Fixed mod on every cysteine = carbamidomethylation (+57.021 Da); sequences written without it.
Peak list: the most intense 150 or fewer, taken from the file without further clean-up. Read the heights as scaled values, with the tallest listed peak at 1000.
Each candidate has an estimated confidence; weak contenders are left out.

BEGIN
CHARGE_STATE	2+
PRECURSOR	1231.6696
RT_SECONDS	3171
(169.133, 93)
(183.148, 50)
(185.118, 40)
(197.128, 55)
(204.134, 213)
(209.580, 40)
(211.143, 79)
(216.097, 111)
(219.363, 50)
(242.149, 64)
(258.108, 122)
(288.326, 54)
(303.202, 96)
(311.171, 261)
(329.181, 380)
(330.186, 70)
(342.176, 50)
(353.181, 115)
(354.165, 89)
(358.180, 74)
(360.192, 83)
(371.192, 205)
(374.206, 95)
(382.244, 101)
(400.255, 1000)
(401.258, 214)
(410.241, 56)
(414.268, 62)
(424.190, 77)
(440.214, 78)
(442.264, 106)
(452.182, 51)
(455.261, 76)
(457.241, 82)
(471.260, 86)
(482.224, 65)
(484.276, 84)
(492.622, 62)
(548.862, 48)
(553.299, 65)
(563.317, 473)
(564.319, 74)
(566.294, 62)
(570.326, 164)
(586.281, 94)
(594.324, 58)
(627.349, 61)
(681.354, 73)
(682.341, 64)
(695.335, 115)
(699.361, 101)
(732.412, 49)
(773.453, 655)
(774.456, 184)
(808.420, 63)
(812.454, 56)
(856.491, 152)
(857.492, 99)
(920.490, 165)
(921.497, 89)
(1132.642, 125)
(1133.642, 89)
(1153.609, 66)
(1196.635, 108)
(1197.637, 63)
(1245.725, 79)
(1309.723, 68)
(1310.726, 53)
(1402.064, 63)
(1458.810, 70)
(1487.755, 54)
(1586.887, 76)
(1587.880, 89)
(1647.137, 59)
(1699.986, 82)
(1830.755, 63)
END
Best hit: LSQIQELGANVIYLM(+15.99)PIYPVGK
Match confidence: 0.99
PTMs: oxidation on M15
Formula: C114H184N26O32S
Monoisotopic mass: 2461.3291 Da
Precursor mass error: -1.8 ppm
Intensity explained: 83%
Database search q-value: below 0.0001
Ion assignments:
- y_2, 204.134
- y_3, 303.202
- y_4, 400.255
- y_5, 563.317
- y_7, 773.453
- y_8, 920.490
- y_10, 1196.635
- y_11, 1309.723
- b_3, 329.181
- b_4, 442.264
- b_5, 570.326
- b_6, 699.361
- b_7, 812.454
- b_11, 1153.609
- y_4-H2O, 382.244
- y_8-CH4SO, 856.491
- y_10-CH4SO, 1132.642
- y_11-CH4SO, 1245.725
- y_15-CH4SO, 1586.887
- b_3-H2O, 311.171
- b_5-NH3, 553.299
- b_6-H2O, 681.354
- b_6-NH3, 682.341
- a_4, 414.268
- int. PV-CO, 169.133
- int. PI-CO, 183.148
- int. PV, 197.128
- int. PI, 211.143
- int. SQ, 216.097
- int. QI, 242.149
- int. QE, 258.108
- int. GANV, 342.176
- int. IQE-H2O, 353.181
- int. LM(+15.99)P, 358.180
- int. YPV, 360.192
- int. IQE, 371.192
- int. PIY, 374.206
- int. YLM(+15.99), 424.190
- int. SQIQ, 457.241
- int. LM(+15.99)PI, 471.260
- int. IQEL, 484.276
- int. PIYPVG, 627.349
- b_3 iso1, 330.186
- y_4 iso1, 401.258
- y_5 iso1, 564.319
- y_7 iso1, 774.456
- y_8-CH4SO iso1, 857.492
- y_8 iso1, 921.497
- y_10-CH4SO iso1, 1133.642
- y_10 iso1, 1197.637
- y_11 iso1, 1310.726
- y_15-CH4SO iso1, 1587.880

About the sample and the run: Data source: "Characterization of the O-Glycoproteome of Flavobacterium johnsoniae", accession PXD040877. Organism: Flavobacterium johnsoniae UW101. Sample conditions: strain: UW101; extract: SDS-PAGE gel bands, trypsin digest. The protease used was trypsin. Instrument for these spectra: Orbitrap Fusion Lumos.